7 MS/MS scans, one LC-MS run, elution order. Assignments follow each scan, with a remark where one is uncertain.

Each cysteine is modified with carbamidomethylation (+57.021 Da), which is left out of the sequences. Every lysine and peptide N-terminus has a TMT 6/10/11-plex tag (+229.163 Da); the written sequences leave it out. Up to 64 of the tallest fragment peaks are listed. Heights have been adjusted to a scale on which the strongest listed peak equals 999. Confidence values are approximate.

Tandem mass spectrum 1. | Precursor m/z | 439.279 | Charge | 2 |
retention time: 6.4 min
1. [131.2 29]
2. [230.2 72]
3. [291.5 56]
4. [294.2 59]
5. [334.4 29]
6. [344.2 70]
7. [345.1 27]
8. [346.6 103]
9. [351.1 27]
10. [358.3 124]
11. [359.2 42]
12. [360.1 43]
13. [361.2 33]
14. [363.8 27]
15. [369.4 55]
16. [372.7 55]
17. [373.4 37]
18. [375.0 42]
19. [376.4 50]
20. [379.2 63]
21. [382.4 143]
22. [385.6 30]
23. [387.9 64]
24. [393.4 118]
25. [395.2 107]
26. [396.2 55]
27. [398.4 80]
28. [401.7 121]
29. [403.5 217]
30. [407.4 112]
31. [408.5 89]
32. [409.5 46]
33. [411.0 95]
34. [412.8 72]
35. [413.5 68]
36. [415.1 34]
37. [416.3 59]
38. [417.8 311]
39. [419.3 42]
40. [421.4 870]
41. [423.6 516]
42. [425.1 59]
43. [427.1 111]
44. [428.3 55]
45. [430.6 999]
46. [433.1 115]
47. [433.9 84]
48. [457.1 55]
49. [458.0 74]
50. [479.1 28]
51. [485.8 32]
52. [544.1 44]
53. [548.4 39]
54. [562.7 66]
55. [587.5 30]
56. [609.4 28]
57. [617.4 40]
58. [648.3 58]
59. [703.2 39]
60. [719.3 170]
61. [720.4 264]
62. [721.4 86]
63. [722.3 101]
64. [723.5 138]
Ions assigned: no ion series assigned
Plausible peptides: no reliable match

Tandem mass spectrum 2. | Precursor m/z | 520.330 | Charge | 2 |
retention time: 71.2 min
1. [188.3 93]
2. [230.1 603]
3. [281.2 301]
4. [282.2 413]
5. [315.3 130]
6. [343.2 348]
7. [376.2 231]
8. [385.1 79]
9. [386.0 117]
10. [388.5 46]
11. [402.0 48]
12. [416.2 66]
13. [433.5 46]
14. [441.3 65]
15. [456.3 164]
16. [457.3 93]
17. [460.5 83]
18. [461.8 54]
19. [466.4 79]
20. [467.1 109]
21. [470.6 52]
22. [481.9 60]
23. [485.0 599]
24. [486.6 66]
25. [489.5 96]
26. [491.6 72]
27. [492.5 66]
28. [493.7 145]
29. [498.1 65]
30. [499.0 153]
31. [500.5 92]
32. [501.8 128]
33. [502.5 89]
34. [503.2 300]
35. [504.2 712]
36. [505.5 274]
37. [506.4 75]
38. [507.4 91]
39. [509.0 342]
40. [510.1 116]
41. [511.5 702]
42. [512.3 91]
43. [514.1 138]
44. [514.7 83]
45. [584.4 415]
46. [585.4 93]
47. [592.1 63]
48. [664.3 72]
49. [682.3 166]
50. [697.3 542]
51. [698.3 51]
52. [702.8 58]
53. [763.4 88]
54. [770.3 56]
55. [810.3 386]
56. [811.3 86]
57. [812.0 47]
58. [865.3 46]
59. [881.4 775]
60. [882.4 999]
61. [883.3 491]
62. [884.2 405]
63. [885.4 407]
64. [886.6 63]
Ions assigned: no ion series assigned
Plausible peptides: not identified

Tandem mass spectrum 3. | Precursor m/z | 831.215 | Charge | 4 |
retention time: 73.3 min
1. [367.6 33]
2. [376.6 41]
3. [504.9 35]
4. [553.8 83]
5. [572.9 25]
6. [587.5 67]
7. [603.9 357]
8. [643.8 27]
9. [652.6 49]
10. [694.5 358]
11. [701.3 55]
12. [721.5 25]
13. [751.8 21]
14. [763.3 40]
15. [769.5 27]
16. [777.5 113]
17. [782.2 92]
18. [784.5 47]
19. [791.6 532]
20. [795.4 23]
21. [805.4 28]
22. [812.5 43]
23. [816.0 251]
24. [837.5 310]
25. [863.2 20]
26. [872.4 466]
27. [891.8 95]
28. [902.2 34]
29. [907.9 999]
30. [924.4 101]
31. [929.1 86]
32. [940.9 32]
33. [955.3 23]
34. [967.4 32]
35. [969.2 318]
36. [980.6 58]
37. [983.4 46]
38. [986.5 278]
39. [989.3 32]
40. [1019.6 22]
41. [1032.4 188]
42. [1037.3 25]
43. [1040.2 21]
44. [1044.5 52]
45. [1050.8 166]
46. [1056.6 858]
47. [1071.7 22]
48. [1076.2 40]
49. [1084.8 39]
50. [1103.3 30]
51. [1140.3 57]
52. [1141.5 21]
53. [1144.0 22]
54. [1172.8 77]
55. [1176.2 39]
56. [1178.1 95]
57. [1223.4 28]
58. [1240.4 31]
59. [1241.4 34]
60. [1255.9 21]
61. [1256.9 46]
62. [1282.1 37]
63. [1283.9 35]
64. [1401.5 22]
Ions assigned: no ion series assigned
Plausible peptides: no reliable match

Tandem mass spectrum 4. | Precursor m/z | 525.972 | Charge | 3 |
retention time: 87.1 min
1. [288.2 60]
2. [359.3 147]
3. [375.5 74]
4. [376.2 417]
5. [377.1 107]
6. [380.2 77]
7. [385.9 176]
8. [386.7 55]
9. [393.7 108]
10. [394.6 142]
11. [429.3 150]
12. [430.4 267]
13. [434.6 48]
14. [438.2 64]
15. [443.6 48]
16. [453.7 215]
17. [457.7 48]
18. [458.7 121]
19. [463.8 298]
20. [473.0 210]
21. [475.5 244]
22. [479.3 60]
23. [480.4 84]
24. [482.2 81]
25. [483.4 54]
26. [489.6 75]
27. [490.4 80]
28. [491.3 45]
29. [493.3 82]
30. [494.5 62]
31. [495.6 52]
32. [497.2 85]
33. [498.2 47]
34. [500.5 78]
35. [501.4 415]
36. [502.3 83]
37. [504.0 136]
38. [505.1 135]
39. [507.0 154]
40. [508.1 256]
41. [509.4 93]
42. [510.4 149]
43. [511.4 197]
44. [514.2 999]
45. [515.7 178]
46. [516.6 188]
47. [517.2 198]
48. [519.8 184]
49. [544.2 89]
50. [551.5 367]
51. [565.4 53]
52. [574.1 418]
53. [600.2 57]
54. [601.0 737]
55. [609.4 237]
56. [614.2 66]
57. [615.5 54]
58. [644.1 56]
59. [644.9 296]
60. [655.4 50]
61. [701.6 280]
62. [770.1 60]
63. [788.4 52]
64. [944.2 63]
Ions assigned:
| m/z | ion |
|---|---|
| 359.3 | y3 |
| 429.3 | b6-H2O 2+ or y9-H2O 2+ |
| 430.4 | y4 |
| 473.0 | b7-H2O 2+ |
| 482.2 | b7 2+ |
| 501.4 | y5 |
| 502.3 | y5 13C |
| 574.1 | b9 2+ |
| 609.4 | b10 2+ |
| 644.9 | b11 2+ |
| 701.6 | y7 or b4 |
Plausible peptides:
* LEQTSSSLAAALR (prob. 0.75)

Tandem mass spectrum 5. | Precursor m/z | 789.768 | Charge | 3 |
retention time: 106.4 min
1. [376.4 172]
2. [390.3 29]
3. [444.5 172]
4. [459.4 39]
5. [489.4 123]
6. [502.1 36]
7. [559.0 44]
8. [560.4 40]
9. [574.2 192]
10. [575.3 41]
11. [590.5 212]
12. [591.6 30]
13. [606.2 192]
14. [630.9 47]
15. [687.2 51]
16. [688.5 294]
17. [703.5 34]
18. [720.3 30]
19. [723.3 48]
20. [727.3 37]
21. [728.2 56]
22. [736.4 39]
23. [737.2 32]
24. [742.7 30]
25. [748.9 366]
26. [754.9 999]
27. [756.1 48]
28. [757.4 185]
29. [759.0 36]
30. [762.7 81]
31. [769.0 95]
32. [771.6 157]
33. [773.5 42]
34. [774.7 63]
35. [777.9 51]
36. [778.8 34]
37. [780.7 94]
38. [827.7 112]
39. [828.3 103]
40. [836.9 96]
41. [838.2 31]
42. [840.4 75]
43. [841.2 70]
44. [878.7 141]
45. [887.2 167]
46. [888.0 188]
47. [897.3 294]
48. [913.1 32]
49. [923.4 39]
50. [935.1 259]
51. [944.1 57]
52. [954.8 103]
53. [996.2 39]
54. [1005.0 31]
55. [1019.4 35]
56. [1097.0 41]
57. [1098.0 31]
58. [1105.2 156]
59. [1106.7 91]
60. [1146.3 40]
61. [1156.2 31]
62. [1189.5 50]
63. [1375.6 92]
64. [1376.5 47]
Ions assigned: no ion series assigned
Plausible peptides: not identified

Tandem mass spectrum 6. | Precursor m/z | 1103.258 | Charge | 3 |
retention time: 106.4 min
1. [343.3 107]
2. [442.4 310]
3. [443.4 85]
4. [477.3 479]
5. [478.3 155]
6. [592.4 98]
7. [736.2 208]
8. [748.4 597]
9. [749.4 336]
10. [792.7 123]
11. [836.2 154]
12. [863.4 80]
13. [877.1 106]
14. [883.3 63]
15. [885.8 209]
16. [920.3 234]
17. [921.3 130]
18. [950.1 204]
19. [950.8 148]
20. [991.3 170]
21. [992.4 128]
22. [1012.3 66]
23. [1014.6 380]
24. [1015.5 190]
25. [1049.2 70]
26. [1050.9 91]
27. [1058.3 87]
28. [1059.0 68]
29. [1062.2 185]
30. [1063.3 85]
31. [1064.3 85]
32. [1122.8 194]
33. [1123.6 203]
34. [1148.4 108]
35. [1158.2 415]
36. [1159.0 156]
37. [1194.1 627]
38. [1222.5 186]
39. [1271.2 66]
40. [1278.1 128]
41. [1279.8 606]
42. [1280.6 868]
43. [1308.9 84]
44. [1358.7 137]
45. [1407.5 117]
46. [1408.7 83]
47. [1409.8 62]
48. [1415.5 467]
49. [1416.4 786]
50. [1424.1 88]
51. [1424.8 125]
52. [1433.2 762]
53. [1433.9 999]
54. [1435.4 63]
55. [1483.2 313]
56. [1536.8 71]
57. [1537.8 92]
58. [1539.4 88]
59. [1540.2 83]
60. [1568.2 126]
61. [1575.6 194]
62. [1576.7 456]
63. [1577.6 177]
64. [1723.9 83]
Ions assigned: no ion series assigned
Plausible peptides: no reliable match

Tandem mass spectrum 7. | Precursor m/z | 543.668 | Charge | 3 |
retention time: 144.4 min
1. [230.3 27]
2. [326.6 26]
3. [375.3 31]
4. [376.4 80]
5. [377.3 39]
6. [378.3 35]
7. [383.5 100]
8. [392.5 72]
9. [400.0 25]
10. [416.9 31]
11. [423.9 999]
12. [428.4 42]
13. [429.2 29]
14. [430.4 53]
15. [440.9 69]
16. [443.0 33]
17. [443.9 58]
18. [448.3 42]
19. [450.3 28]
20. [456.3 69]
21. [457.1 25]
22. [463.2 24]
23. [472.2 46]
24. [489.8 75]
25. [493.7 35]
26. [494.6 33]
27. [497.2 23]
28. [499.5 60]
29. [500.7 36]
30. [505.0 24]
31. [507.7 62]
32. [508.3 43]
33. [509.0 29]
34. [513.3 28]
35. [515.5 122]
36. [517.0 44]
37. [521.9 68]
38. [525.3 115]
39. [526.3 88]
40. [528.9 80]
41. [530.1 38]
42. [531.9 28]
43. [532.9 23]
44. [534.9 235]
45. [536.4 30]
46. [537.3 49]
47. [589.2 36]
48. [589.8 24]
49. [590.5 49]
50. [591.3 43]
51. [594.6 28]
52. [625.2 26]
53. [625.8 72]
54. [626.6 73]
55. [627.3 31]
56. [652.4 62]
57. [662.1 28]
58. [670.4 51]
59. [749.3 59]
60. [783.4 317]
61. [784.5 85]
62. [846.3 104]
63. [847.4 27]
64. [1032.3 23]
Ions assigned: no ion series assigned
Plausible peptides: unknown

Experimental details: The analysed material came from Homo sapiens. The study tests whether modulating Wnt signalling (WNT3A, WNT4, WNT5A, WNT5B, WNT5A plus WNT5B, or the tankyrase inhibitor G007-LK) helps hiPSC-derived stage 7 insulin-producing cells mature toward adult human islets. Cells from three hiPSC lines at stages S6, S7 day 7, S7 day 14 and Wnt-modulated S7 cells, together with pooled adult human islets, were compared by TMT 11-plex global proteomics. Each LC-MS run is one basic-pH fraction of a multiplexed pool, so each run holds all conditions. Recorded for this sample: run type: fraction series; material: hiPSC-derived pancreatic endocrine cells and adult pancreatic islets (mixed in TMT pool); extract: basic pH reversed-phase peptide fraction. Protein digestion was performed with trypsin. Peptides were fragmented with CID and the spectra were recorded on Orbitrap Fusion. MS2 resolution: low (0.5 m/z tolerance).